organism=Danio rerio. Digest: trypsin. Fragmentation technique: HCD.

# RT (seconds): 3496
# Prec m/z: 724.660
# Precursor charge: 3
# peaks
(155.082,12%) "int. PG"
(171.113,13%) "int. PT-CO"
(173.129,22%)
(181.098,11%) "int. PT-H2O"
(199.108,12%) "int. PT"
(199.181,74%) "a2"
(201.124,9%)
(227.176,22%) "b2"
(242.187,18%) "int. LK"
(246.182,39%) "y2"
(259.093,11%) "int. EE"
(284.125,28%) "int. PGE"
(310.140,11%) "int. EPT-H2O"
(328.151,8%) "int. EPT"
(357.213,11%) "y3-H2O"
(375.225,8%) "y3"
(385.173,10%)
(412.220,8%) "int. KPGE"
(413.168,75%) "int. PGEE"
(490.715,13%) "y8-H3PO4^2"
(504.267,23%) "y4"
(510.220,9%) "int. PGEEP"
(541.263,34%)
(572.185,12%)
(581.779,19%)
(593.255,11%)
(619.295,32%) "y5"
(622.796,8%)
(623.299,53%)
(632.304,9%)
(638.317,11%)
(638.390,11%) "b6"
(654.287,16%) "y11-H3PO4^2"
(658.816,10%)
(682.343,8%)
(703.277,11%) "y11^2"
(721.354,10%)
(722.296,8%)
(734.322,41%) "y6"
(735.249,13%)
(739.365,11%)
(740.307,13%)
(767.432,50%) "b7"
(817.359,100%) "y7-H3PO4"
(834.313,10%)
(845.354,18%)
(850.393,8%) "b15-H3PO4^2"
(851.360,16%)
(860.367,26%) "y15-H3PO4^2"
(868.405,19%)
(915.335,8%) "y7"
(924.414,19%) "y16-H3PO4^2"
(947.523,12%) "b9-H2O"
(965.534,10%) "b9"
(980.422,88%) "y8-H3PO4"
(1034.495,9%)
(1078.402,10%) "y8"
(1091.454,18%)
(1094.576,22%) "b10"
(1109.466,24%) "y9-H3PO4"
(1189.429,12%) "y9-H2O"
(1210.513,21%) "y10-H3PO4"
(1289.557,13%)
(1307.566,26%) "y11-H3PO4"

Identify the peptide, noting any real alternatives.
LLKPGEEPTEYT[Phospho]DDEEVK (0.99)

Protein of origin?
Membrane-associated progesterone receptor component 1 (pgrmc1, Q5U3G0), residues 157 to 174.